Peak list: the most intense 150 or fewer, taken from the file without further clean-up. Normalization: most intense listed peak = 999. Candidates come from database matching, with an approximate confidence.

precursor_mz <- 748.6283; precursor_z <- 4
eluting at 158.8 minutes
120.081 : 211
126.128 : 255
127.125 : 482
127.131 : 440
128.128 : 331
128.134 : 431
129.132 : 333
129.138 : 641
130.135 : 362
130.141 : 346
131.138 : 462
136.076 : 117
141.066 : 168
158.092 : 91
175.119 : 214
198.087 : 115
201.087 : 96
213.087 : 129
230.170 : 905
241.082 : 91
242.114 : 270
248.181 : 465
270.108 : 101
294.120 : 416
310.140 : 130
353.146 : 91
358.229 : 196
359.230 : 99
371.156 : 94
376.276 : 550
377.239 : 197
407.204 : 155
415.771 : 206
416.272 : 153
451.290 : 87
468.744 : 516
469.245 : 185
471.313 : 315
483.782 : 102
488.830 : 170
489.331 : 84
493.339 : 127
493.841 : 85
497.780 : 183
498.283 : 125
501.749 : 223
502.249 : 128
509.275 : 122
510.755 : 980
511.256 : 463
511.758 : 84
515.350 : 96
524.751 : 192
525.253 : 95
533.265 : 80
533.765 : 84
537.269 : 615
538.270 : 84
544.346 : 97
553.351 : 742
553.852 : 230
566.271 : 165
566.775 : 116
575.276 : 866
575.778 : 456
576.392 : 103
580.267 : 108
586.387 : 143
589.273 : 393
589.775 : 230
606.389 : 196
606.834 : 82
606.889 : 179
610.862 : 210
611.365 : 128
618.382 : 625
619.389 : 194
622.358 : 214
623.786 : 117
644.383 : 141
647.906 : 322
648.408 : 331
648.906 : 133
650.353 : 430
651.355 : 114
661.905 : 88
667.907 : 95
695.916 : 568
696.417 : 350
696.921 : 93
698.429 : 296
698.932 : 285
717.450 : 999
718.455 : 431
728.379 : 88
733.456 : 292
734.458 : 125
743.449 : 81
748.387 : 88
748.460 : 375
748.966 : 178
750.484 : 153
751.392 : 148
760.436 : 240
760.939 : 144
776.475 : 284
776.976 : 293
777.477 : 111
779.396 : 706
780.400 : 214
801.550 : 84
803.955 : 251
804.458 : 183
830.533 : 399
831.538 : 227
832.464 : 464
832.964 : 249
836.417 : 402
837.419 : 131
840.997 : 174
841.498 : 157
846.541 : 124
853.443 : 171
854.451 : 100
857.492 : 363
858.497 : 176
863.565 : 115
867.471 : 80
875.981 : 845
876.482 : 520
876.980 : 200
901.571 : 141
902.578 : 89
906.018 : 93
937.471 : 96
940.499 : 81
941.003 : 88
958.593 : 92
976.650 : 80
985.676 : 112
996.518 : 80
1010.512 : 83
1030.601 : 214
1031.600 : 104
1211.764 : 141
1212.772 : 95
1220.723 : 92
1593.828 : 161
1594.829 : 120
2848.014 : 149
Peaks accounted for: 376.276: y1, 750.484: y4, 863.565: y5, 976.650: y6, 488.830: y6^2+, 553.351: y7^2+, 1220.723: y8, 610.862: y8^2+, 695.916: y10^2+, 760.436: y11^2+, 803.955: y12^2+, 832.464: y13^2+, 875.981: y14^2+, 940.499: y15^2+, 377.239: b1, 537.269: b2, 650.353: b3, 779.396: b4, 836.417: b5, 515.350: y2-NH3, 586.387: y3-NH3, 733.456: y4-NH3, 846.541: y5-NH3, 544.346: y7-H2O^2+, 867.471: y14-NH3^2+, 996.518: y16-NH3^2+, 509.275: a2, 622.358: a3, 120.081: F immonium, 230.170: tag ion, 126.128: tag reporter, 127.125: tag reporter, 127.131: tag reporter, 128.128: tag reporter, 128.134: tag reporter, 129.132: tag reporter, 129.138: tag reporter, 130.135: tag reporter, 130.141: tag reporter, 131.138: tag reporter, 489.331: y6^2+ M+1, 538.270: b2 M+1, 553.852: y7^2+ M+1, 611.365: y8^2+ M+1, 651.355: b3 M+1, 696.417: y10^2+ M+1, 696.921: y10^2+ M+2, 734.458: y4-NH3 M+1, 760.939: y11^2+ M+1, 780.400: b4 M+1, 804.458: y12^2+ M+1, 832.964: y13^2+ M+1, 837.419: b5 M+1, 876.482: y14^2+ M+1, 876.980: y14^2+ M+2, 941.003: y15^2+ M+1
ID: [TMT6plex]-FC[Carbamidomethyl]LEGM[Oxidation]EESGSEGLDELIFARK[TMT6plex]
How sure: very strong, 99%
PTMs: a TMT 6/10/11-plex tag on the N-terminus, carbamidomethylation on C2, oxidation on M6 and a TMT 6/10/11-plex tag on K22
Elemental formula: C124[13C]8H209N29[15N]2O43S2
Mass error: +2.3 ppm
Explained intensity: 45%
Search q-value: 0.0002
Taxon: Homo sapiens

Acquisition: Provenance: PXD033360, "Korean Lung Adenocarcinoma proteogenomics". Sample from Homo sapiens. Experimental condition: material: lung tissue; clinical group: never-smoker lung adenocarcinoma without EGFR or ALK alteration; extract: tryptic peptides, high-pH reversed-phase fraction, global proteome; fraction: 19. The proteins had been digested by trypsin. Fragment spectra were generated by HCD and measured on Q Exactive.